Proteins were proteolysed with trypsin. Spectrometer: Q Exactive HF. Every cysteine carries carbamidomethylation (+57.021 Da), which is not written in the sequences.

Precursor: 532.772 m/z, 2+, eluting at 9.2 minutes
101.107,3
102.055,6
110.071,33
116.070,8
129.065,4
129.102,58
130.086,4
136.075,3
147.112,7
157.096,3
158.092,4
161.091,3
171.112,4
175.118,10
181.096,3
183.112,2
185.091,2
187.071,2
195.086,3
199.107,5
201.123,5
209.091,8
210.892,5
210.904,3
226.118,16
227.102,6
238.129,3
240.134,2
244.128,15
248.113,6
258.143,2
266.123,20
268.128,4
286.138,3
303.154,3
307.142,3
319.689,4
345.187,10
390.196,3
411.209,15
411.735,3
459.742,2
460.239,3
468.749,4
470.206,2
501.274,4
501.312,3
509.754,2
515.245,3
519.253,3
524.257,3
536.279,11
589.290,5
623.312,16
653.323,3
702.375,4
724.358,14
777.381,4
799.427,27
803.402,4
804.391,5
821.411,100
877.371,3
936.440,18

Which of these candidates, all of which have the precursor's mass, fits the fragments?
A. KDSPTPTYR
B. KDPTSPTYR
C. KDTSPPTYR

It's B: KDPTSPTYR. The counts of b and y ions that match are 6 for A, 8 for B and 6 for C.

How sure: 0.99
Ions assigned: 821.411 y7; 936.440 y8; 226.118 b2-H2O; 623.312 y5; 411.209 y7++; 244.128 b2; 724.358 y6; 536.279 y4; 175.118 y1; 227.102 b2-NH3; 199.107 PT internal; 804.391 y7-NH3; 268.128 PTS-H2O internal; 171.112 PT-CO internal; 803.402 y7-H2O; 158.092 y1-NH3; 181.096 PT-H2O internal; 524.257 p-NH3++; 136.075 immonium Y; 101.107 a1; 157.096 SP-CO internal; 519.253 y4-NH3; 286.138 PTS internal; 303.154 y5-H2O++; 185.091 SP internal